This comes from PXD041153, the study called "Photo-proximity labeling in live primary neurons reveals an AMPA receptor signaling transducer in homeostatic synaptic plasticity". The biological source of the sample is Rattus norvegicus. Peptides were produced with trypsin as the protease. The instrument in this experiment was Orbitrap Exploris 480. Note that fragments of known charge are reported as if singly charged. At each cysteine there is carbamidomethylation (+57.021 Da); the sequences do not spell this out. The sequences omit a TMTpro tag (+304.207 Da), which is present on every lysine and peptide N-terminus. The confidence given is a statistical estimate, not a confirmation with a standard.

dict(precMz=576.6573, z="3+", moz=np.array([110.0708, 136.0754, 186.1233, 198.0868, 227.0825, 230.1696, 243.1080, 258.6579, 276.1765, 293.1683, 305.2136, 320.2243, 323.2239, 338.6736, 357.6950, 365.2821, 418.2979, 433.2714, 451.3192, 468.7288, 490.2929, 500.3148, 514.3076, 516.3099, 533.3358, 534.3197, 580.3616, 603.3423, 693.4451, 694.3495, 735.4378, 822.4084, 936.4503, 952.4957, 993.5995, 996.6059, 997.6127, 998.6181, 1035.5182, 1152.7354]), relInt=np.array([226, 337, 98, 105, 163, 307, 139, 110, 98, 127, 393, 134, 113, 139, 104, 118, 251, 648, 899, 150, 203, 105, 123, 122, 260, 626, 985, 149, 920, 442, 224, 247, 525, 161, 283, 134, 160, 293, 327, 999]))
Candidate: QTCQNVLEK
Match probability: 99%
Not ruled out: nothing close
Modifications: only the fixed ones; Molecular formula: C61[13C]14H128N16[15N]4O23S; Calculated mass: 1726.9533 Da; Error: -1.9 ppm; Bond coverage: 8 of 8; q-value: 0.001; From protein: Unconventional myosin-Va (Myo5a, Q9QYF3); Residues: 725-733; Organism: Rattus norvegicus; Precursor neutral mass: 1726.950 Da
Fragment ions: internal QN 243.11; tag ion 305.21; b1 433.27; y1 451.32; b2-18 516.31; b2 534.32; y2 580.36; y3 693.45; b3 694.35; b4 822.41; b5 936.45; b6 1035.52